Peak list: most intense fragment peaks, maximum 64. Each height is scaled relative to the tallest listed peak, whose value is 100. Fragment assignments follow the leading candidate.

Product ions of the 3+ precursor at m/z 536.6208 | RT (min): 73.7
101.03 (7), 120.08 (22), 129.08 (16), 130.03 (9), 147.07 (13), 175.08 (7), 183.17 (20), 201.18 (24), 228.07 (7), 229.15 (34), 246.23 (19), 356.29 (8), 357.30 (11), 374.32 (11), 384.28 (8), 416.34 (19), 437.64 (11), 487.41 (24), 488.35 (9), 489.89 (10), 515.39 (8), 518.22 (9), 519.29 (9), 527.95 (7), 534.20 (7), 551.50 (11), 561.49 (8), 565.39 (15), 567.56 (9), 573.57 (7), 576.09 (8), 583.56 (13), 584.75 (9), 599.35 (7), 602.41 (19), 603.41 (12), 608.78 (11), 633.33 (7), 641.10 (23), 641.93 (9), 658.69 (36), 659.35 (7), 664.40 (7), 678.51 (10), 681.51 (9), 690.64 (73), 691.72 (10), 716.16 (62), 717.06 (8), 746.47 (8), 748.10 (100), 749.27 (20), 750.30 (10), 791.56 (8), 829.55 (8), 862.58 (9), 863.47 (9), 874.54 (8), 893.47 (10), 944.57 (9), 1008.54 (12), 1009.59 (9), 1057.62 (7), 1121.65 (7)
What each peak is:
immonium F: 120.08
y1-H2O: 129.08
y1: 147.07
a2: 201.18
b2: 229.15
y2: 246.23
y3-H2O: 356.29
y3-NH3: 357.30
y3: 374.32
y4: 487.41
y4 isotope: 488.35
b9^2+: 561.49
y9^2+: 583.56
b5: 599.35
y5: 602.41
y10^2+: 641.10
y11^2+: 690.64
b6: 746.47
y12^2+: 748.10
y7: 862.58
b9: 1121.65
Interpretation: LDVDRM(ox)LFDIQVK
Confidence: 0.99
Elemental formula: C71H118N18O22S
Calculated mass: 1606.8389 Da
Mass error: +1.1 ppm
Explained intensity: 48%
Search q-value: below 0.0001
From protein: Alpha-1,4 glucan phosphorylase (TGME49_310670, S8EYF4)
Position in protein: 605-617
Species: Toxoplasma gondii
Observed mass: 1606.841 Da

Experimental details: The material is from Toxoplasma gondii. The protease used was trypsin. MS instrument: Orbitrap Eclipse. Fragments were measured at unit resolution, so match them within 0.5 m/z.